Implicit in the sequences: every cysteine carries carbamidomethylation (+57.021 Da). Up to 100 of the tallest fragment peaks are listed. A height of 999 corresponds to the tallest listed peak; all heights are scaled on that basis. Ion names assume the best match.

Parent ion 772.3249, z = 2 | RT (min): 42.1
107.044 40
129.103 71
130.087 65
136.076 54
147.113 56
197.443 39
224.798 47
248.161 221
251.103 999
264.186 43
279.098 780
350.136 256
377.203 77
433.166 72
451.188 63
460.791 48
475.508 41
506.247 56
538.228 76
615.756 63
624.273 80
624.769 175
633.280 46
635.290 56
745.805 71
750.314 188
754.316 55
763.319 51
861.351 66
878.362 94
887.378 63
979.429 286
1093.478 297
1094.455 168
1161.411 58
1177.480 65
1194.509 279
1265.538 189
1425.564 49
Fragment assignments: 147.113 is y1+ +K, 248.161 is y2+ +T, 377.203 is y3+ +E, 506.247 is y4+ +E, 635.290 is y5+ +E, 750.314 is y6+ +D, 878.362 is y7+ +Q, 979.429 is y8+ +T, 1093.478 is y9+ +N, 1194.509 is y10+ +T, 1265.538 is y11+ +A, 633.280 is y11++, 279.098 is b2+ +DY, 350.136 is b3+ +A, 451.188 is b4+ +T, 129.103 is y1-H2O+, 130.087 is y1-NH3+, 861.351 is y7-NH3+, 538.228 is y9-H2O++, 1177.480 is y10-NH3+, 624.273 is y11-H2O++, 624.769 is y11-NH3++, 433.166 is b4-H2O+, 251.103 is a2+, 763.319 is parent-H2O++, 136.076 is Imm-Y
Sequence: DYATNTQDEEETK, confident
Modified residues: none; Chemical formula: C62H94N16O30; Theoretical neutral mass: 1542.6322 Da; Backbone bonds with an ion: 11 of 12; Protein: Poly [ADP-ribose] polymerase 2 (PARP2, Q9UGN5); Protein positions: 207-219; Taxon: Homo sapiens

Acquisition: The sample was obtained from Homo sapiens. The fragmentation method was HCD.